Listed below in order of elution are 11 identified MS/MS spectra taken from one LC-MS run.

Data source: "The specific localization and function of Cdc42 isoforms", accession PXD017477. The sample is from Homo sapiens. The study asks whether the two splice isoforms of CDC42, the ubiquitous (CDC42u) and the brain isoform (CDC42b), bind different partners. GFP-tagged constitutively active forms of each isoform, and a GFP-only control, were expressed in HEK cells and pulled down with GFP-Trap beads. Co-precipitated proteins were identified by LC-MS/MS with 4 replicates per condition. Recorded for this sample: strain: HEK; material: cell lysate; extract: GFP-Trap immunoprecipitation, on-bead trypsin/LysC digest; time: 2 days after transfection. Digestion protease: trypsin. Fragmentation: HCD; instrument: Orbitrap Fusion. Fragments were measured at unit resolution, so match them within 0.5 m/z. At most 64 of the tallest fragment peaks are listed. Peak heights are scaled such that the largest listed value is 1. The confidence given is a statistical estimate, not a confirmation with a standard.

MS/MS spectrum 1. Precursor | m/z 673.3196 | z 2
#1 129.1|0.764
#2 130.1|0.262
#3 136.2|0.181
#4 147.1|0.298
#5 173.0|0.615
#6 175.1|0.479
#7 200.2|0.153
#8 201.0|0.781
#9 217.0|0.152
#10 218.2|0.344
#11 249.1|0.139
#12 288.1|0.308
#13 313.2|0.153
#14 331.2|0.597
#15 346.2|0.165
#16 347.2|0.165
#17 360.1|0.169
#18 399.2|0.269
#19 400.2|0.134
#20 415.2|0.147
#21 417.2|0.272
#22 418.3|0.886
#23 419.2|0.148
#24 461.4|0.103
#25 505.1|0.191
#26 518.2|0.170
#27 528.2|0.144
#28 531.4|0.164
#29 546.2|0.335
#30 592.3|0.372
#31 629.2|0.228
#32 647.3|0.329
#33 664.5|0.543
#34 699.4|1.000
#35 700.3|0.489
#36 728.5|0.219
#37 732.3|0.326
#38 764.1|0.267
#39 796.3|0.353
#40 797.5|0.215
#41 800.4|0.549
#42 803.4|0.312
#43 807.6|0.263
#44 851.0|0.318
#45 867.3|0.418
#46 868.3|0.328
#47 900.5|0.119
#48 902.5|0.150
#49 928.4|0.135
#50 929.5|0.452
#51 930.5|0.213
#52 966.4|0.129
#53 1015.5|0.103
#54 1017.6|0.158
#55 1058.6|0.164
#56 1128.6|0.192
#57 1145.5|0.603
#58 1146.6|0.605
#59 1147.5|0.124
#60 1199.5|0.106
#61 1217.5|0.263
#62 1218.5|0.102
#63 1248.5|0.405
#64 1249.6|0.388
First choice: PCSEETPAISPSK - 90%
Assignments:
- y1-H2O, 129.1
- y1, 147.1
- a2, 173.0
- b2, 201.0
- y2-NH3, 217.0
- b3, 288.1
- y3-H2O, 313.2
- y3, 331.2
- b4-H2O, 399.2
- b4, 417.2
- y4, 418.3
- y4 iso1, 419.2
- a5, 518.2
- b5-H2O, 528.2
- y5, 531.4
- b5, 546.2
- b6-H2O, 629.2
- b6, 647.3
- prec-H2O 2+, 664.5
- y7, 699.4
- y7 iso1, 700.3
- y8, 800.4
- b9, 928.4
- y9, 929.5
- y9 iso1, 930.5
- b10, 1015.5
- y10, 1058.6
- y11-NH3, 1128.6
- y11, 1145.5
- b12, 1199.5
- y12, 1248.5
- y12 iso1, 1249.6

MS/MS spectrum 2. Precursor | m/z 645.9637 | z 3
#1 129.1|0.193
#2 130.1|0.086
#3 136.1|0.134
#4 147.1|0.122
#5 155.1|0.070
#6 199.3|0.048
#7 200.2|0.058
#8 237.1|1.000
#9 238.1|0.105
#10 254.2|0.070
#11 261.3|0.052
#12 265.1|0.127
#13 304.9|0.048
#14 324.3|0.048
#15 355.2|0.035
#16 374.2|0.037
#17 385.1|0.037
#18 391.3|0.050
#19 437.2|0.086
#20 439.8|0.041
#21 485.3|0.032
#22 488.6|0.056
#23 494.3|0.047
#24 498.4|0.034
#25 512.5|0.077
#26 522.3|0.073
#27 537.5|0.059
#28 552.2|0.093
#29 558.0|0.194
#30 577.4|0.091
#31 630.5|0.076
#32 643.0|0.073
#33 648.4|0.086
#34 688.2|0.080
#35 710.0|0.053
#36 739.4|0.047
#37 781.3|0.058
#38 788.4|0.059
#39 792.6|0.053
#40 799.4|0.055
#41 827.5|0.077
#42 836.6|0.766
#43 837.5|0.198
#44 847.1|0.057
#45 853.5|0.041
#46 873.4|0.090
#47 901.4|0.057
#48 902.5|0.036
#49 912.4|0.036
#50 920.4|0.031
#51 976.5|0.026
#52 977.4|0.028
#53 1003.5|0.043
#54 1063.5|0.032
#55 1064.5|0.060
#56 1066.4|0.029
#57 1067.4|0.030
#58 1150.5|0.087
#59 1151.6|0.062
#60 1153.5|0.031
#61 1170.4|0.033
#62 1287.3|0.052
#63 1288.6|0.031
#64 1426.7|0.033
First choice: TYPGVMHSSCPQEMAAVK - 90%
Assignments:
- y1-H2O, 129.1
- imm. Y, 136.1
- y1, 147.1
- a2, 237.1
- b2, 265.1
- b8 2+ or y8 2+, 437.2
- y16-H2O 3+ or y16-NH3 3+, 552.2
- y16 3+, 558.0
- y6, 648.4
- y13 2+, 710.0
- y16 2+, 836.6
- y8, 873.4
- y9, 976.5
- y11, 1150.5
- y11 iso1, 1151.6
- b12, 1288.6

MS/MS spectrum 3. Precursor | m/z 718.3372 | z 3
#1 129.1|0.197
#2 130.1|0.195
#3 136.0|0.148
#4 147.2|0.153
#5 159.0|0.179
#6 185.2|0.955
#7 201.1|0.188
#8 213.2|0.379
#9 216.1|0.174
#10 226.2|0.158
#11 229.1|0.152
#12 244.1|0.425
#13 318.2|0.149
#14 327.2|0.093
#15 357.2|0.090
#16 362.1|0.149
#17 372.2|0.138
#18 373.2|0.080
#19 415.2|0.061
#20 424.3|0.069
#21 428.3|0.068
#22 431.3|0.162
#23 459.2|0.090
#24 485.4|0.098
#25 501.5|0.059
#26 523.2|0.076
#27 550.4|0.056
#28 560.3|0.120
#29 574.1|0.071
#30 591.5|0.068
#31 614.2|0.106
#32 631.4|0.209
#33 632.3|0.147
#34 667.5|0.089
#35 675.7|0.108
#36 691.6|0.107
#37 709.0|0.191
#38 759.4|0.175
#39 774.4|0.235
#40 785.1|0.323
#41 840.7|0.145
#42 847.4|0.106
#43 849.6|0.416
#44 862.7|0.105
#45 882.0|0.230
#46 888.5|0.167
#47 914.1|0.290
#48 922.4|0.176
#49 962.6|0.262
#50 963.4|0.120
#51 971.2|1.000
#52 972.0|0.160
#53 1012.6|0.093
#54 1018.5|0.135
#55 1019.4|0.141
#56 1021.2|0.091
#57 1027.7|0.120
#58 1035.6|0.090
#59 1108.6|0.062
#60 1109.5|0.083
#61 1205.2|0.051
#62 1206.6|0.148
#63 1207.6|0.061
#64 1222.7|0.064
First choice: VLNEECDQNWYKAELNGK - 90%
Assignments:
- y1-H2O, 129.1
- imm. Y, 136.0
- y1, 147.2
- imm. W, 159.0
- a2, 185.2
- b2, 213.2
- y4 2+, 216.1
- y3, 318.2
- b3, 327.2
- a4, 428.3
- y4, 431.3
- b9 2+, 523.2
- y5, 560.3
- y6, 631.4
- y7, 759.4
- y13 2+, 785.1
- y14 2+, 849.6
- y15 2+, 914.1
- y8, 922.4
- y16 2+, 971.2
- y17-H2O 2+, 1018.5
- y17 2+, 1027.7
- y9, 1108.6
- y10, 1222.7

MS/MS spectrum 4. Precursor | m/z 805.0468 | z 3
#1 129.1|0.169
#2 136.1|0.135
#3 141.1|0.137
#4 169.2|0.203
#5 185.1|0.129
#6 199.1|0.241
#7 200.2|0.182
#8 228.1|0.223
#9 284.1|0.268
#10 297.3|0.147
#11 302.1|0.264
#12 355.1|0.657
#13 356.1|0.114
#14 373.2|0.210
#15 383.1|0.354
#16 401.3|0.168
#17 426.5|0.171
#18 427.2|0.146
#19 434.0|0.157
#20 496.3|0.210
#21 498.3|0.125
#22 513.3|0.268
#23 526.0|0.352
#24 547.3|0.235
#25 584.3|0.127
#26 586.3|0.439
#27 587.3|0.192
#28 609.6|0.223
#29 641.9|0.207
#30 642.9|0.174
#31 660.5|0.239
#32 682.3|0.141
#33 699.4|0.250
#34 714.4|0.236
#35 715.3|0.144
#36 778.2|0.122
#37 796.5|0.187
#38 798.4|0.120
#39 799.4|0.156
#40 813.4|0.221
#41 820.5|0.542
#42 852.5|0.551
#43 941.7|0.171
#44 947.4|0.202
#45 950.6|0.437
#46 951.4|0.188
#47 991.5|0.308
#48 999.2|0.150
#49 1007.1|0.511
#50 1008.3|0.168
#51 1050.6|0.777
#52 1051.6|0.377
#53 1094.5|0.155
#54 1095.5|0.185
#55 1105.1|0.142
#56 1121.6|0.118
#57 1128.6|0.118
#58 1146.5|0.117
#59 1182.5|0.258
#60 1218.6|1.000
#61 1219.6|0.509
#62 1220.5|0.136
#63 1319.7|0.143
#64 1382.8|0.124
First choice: EGDVLSNCEFTPAPTPQEHLTK - 90%
Assignments:
- y1-H2O, 129.1
- b3-H2O, 284.1
- b3, 302.1
- a4, 373.2
- b4-H2O, 383.1
- b4, 401.3
- b5-H2O, 496.3
- y4, 498.3
- y9 2+, 526.0
- y12 2+, 660.5
- b13 2+, 682.3
- y14 2+, 798.4
- prec-H2O 3+, 799.4
- y7, 852.5
- b9, 947.4
- y17 2+, 950.6
- y18 2+, 1007.1
- y9, 1050.6
- y9 iso1, 1051.6
- b10, 1094.5
- y20-H2O 2+, 1105.1
- y10, 1121.6
- y11, 1218.6
- y11 iso1, 1219.6
- y12, 1319.7

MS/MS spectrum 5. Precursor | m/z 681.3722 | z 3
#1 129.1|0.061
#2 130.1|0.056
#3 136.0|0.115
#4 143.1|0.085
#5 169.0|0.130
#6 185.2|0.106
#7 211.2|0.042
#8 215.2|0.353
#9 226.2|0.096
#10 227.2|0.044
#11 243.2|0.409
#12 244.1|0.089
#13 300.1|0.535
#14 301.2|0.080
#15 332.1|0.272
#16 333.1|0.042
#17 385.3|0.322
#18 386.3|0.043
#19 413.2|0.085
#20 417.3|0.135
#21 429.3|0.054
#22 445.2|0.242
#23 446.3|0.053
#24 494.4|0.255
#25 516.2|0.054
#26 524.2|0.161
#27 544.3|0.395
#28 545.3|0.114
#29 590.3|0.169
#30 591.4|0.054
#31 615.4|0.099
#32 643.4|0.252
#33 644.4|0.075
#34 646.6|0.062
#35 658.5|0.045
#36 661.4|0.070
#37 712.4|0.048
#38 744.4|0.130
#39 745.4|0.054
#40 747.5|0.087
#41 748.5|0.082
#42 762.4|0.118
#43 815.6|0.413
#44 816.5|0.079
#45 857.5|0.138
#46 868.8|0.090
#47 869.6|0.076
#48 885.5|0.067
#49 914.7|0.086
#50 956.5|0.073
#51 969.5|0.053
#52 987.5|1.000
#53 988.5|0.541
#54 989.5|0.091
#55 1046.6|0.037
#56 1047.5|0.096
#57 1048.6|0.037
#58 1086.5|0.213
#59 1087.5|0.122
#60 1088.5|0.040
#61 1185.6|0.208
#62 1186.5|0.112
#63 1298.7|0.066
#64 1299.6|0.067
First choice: LEGIPAYIVVPQTAPDCKK - 90%
Assignments:
- y1-H2O, 129.1
- imm. Y, 136.0
- a2, 215.2
- b2, 243.2
- b3, 300.1
- a4, 385.3
- b4, 413.2
- y9 2+, 494.4
- y5, 590.3
- y5 iso1, 591.4
- y6, 661.4
- b7, 744.4
- y7, 762.4
- y15 2+, 815.6
- b8, 857.5
- b9, 956.5
- y9-H2O, 969.5
- y9, 987.5
- y9 iso1, 988.5
- y10, 1086.5
- y10 iso1, 1087.5
- y11, 1185.6
- y11 iso1, 1186.5
- y12, 1298.7
- y12 iso1, 1299.6

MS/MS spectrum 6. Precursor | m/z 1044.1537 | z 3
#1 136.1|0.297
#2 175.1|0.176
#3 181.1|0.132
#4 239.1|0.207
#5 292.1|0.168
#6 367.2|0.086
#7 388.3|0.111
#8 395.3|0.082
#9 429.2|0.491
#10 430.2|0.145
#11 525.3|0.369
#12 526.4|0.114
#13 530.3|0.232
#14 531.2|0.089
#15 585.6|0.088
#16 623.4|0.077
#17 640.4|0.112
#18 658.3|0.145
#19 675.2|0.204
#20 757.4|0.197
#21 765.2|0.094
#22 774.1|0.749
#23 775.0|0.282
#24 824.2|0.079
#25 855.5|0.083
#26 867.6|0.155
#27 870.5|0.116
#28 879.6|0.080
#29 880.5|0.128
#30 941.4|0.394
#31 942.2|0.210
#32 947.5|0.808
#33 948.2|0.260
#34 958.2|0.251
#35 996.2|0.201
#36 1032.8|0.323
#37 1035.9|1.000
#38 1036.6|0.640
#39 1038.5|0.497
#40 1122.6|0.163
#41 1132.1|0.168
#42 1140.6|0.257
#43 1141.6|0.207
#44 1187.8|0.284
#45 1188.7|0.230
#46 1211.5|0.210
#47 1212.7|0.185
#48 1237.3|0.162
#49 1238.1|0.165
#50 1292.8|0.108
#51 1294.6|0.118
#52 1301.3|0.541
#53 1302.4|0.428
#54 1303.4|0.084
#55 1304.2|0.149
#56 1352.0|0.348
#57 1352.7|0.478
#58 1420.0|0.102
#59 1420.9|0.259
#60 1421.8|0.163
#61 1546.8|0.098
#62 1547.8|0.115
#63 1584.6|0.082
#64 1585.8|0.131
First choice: YQHTGAVLDCAFYDPTHAWSGGLDHQLK - 90%
Assignments:
- imm. Y, 136.1
- b2, 292.1
- y3, 388.3
- b3, 429.2
- b3 iso1, 430.2
- y4, 525.3
- y4 iso1, 526.4
- b4, 530.3
- b4 iso1, 531.2
- y5-NH3, 623.4
- y5, 640.4
- b6, 658.3
- b7, 757.4
- y14 2+, 774.1
- y8, 867.6
- b8, 870.5
- y26 3+, 947.5
- b18 2+, 996.2
- prec-H2O 3+, 1038.5
- y10, 1140.6
- y10 iso1, 1141.6
- y21 2+, 1187.8
- y11, 1211.5
- y11 iso1, 1212.7
- y22 2+ or b23-H2O 2+, 1237.3
- b24-H2O 2+, 1294.6
- y24 2+, 1301.3
- y25 2+, 1352.0
- y26 2+, 1420.0
- y14, 1546.8
- y14 iso1, 1547.8
- b14, 1584.6

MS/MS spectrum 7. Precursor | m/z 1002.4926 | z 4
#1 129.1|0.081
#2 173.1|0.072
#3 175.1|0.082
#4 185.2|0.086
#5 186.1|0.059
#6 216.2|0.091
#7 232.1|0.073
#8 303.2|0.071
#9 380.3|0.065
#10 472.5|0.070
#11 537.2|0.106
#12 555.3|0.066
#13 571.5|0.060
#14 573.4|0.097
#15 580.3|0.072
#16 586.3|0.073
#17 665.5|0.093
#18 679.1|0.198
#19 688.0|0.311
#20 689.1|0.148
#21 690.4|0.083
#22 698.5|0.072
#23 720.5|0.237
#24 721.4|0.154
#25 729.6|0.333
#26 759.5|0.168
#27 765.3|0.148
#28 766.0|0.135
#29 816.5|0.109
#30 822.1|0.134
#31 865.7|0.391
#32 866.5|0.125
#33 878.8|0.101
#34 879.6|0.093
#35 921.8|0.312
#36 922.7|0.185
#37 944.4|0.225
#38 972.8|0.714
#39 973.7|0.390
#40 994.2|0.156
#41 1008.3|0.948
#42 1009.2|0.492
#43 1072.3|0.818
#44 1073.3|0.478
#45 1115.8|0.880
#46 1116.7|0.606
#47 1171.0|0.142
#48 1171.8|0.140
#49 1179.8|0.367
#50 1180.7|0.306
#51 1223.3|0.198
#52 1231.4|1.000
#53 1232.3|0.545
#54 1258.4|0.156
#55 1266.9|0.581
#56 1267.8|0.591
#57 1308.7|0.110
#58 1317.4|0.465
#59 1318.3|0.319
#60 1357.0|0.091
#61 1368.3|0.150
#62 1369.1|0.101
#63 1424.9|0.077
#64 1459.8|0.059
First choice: LPSSSTWGQQSNTTACQSQATLSLAEIQKLEEERER - 90%
Assignments:
- y1, 175.1
- b7 2+, 380.3
- b5, 472.5
- b6-H2O, 555.3
- b6, 573.4
- b11 2+, 580.3
- y10 2+, 665.5
- b13 2+, 688.0
- b7, 759.5
- y12 2+, 765.3
- b8, 816.5
- y13 2+, 822.1
- y14 2+, 865.7
- y23 3+, 878.8
- b9, 944.4
- y16 2+, 972.8
- y17 2+, 1008.3
- y18 2+ or b10, 1072.3
- y19 2+, 1115.8
- y20 2+, 1179.8
- y21 2+, 1231.4
- y22 2+, 1266.9
- y23 2+, 1317.4
- y25 2+, 1424.9

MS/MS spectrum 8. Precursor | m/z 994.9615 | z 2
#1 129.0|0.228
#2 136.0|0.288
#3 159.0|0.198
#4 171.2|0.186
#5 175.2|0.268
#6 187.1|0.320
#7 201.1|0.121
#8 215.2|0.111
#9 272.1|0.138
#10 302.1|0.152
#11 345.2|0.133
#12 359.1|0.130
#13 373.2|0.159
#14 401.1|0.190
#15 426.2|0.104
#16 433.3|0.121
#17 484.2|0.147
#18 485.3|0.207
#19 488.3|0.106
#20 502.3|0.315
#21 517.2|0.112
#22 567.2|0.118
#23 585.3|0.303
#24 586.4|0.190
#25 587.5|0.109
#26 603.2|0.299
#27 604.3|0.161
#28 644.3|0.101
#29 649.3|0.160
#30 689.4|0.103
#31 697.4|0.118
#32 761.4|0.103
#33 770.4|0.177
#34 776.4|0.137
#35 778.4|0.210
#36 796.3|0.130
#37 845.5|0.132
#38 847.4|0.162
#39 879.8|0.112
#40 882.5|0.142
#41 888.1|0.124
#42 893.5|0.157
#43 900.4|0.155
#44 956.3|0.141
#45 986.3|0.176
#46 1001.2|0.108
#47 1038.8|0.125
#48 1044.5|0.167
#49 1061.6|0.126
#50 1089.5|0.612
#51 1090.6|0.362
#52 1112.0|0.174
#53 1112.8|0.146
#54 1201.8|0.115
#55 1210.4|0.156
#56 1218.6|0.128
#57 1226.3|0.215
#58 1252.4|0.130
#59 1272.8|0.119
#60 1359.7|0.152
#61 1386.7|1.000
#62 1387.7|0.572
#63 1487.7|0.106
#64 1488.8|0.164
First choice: TPCAETPAEPVDWAFAQR - 90%
Assignments:
- imm. W, 159.0
- a2, 171.2
- y1, 175.2
- b3, 302.1
- a4, 345.2
- b4, 373.2
- b5-H2O, 484.2
- b5, 502.3
- b6-H2O, 585.3
- b6, 603.2
- y6-NH3, 761.4
- y6, 778.4
- b9-H2O, 882.5
- y7, 893.5
- b9, 900.4
- y9, 1089.5
- y9 iso1, 1090.6
- y10, 1218.6
- y12, 1386.7
- y12 iso1, 1387.7
- y13, 1487.7

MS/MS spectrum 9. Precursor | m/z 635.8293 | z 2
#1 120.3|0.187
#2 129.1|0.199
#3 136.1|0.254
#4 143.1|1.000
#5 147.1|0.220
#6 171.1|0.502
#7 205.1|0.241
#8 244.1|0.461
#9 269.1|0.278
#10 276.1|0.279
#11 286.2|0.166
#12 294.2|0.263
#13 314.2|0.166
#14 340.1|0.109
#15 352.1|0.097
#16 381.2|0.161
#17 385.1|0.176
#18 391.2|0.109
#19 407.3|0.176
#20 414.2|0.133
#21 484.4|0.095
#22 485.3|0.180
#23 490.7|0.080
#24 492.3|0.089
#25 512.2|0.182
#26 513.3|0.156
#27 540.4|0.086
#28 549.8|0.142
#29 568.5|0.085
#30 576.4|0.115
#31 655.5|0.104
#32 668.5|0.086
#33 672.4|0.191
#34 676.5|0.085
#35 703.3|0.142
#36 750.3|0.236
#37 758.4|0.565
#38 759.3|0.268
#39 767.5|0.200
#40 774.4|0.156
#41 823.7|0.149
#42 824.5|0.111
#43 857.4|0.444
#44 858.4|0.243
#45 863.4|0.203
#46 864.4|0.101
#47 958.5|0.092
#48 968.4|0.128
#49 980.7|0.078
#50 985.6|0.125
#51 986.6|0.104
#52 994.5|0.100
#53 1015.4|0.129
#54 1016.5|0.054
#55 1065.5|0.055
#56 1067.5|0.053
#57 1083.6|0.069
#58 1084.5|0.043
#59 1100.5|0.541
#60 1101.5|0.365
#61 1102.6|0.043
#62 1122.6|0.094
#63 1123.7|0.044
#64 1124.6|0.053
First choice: AVDQVCTFLFK - 90%
Assignments:
- y1-H2O, 129.1
- a2, 143.1
- y1, 147.1
- b2, 171.1
- y2-H2O, 276.1
- b3, 286.2
- y2, 294.2
- y3, 407.3
- b4, 414.2
- a5, 485.3
- y5, 655.5
- y6, 758.4
- y6 iso1, 759.3
- y7, 857.4
- y7 iso1, 858.4
- y8-NH3, 968.4
- y8, 985.6
- y9-NH3, 1083.6
- y9-NH3 iso1, 1084.5
- y9, 1100.5
- y9 iso1, 1101.5
- b10, 1124.6

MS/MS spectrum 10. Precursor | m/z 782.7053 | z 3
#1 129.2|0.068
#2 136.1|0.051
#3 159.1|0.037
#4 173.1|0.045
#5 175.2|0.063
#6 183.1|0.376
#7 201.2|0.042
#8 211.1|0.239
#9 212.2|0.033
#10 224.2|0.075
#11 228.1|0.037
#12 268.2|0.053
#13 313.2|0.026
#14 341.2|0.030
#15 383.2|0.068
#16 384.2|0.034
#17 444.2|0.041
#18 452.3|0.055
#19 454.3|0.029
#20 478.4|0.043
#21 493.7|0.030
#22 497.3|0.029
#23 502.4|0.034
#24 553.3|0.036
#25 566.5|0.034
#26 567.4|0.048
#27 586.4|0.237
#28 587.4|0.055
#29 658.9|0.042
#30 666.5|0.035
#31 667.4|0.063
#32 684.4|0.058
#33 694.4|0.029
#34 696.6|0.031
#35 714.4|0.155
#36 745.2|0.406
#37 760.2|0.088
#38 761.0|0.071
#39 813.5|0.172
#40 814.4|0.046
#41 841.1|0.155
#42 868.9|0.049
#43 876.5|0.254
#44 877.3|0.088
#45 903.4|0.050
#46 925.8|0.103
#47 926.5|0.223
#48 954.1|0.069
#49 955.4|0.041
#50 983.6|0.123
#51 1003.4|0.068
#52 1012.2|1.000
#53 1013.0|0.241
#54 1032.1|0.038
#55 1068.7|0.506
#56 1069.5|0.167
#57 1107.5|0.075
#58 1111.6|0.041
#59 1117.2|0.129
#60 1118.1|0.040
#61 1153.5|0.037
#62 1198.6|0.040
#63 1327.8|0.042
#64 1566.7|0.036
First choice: LPIGDVATQYFADRDMFCAGR - 90%
Assignments:
- imm. Y, 136.1
- y1, 175.2
- a2, 183.1
- b2, 211.1
- y5, 553.3
- a6, 567.4
- b7, 666.5
- y6-NH3, 667.4
- y6, 684.4
- b13 2+, 696.6
- y20 3+, 745.2
- y14 2+, 841.1
- y15 2+, 876.5
- y16 2+, 925.8
- y8, 955.4
- y17 2+, 983.6
- y18 2+, 1012.2
- y19 2+, 1068.7
- y20 2+, 1117.2

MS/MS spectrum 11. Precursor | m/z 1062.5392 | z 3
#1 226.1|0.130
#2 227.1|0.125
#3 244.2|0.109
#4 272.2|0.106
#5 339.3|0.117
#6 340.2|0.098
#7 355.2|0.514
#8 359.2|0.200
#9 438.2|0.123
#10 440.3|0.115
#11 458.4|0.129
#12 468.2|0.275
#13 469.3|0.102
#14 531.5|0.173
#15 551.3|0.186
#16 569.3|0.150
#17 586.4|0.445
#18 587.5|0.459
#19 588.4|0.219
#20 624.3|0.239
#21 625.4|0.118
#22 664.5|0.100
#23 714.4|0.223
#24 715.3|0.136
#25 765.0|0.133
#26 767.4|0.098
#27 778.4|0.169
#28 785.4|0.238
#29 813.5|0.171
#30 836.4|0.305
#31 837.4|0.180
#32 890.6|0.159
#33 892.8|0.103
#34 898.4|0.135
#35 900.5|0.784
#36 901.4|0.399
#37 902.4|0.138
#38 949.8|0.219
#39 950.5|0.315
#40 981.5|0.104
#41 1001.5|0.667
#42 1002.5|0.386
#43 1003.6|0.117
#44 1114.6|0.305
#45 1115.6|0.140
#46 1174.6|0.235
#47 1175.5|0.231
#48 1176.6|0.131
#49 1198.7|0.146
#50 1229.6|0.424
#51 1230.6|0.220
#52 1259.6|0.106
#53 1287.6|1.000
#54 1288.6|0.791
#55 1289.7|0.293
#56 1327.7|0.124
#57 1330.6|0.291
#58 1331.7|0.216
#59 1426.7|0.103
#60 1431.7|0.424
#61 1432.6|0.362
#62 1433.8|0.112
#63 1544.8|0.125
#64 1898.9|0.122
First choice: MQHLNPDPQLIPEQITTDITPECLVSPR - 90%
Assignments:
- y2, 272.2
- y3, 359.2
- y4-H2O, 440.3
- y4, 458.4
- b9 2+, 531.5
- b5, 624.3
- b5 iso1, 625.4
- y7-H2O, 785.4
- b7, 836.4
- b7 iso1, 837.4
- y8, 900.5
- y17 2+, 949.8
- y9, 1001.5
- y9 iso1, 1002.5
- y10, 1114.6
- y10 iso1, 1115.6
- b10, 1174.6
- y11, 1229.6
- y11 iso1, 1230.6
- a11, 1259.6
- b11, 1287.6
- b11 iso1, 1288.6
- y12, 1330.6
- y12 iso1, 1331.7
- y13, 1431.7
- y13 iso1, 1432.6
- y14, 1544.8
- y17, 1898.9